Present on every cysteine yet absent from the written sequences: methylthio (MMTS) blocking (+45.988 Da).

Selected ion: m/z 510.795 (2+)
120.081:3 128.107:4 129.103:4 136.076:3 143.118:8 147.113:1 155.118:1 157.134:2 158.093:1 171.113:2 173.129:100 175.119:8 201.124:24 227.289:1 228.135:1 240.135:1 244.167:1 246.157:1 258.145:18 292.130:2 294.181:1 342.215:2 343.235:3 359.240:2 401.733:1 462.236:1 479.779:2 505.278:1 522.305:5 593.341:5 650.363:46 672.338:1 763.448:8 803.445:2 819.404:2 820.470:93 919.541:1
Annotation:
mz,ion
175.12,y1 +R
246.16,y2 +A
359.24,y3 +L
522.31,y4 +Y
593.34,y5 +A
650.36,y6 +G
763.45,y7 +I
820.47,y8 +G
919.54,y9 +V
201.12,b2 +TV
258.15,b3 +G
158.09,y1-17
342.22,y3-17
505.28,y4-17
803.45,y8-17
240.14,b3-18
173.13,a2
143.12,internal GI-28
171.11,internal GI
228.14,internal GIG
292.13,internal GAY
136.08,immonium Y
Top candidate: TVGIGAYLAR
Estimated probability: 99%
Other candidates: none
Modifications: none
Formula: C46H77N13O13
Monoisotopic mass: 1019.5764 Da
Share of listed intensity explained: 92%
Cleavages seen: 9 of 9
Order not shown by the fragments: none

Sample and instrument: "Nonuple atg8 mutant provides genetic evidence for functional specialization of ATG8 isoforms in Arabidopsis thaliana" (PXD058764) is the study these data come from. Organism(s): Arabidopsis thaliana. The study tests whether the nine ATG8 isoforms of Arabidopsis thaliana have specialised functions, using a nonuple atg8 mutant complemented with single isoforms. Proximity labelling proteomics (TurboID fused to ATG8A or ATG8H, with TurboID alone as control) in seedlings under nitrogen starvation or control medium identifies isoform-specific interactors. The sample: strain: Col-0; material: seedlings, 7-day-old; extract: streptavidin pull-down of biotinylated proteins, on-bead trypsin digest. The proteins had been digested by trypsin. Acquisition details: instrument Orbitrap Exploris 480, fragmentation HCD.